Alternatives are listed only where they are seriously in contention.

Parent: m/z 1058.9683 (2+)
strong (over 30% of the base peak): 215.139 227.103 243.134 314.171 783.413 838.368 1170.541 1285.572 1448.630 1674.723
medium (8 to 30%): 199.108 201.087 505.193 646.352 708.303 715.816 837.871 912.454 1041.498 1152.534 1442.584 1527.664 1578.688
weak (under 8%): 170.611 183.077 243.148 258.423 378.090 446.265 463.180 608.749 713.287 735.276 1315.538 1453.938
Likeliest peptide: LEAEPEYDEEEHREQIT
Reliability: 0.99
PTMs: none
Calculated monoisotopic mass: 2115.9233 Da
Precursor mass error: -0.6 ppm
Share of listed intensity explained: 77%
Bond coverage: 10 of 16
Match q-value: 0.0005
From protein: Vitellogenin-6 (vit-6, P18948)
Protein positions: 1083-1099
Measured neutral mass: 2115.922 Da
Matched peaks: EA-H2O internal (183.077); EP-CO internal (199.108); EA internal (201.087); a2 (215.139); EP internal (227.103); b2 (243.134); b3 (314.171); PEYD internal (505.193); y5 (646.352); y11-H2O(2+) (715.816); y6 (783.413); y13(2+) (837.871); y7 (912.454); y8 (1041.498); y9-H2O (1152.534); y9 (1170.541); y10 (1285.572); y11 (1448.630); y13 (1674.723)

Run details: Sample species: Caenorhabditis elegans. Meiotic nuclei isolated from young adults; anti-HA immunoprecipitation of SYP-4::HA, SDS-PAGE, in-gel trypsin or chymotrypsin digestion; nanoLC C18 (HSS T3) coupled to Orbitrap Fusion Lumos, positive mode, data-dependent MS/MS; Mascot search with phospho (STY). Experimental condition: strain: syp-4::ha(ie29); gfp::cosa-1(meIs8); genotype: HA-tagged SYP-4, GFP-tagged COSA-1; material: meiotic nuclei from germline; time: young adult (48 hours after L1); medium: peptone-enriched nematode growth medium with E. coli OP50; treatment: bait: anti-HA antibody (SYP-4::HA); extract: anti-HA immunoprecipitation, in-gel digestion. Protein cleavage by chymotrypsin.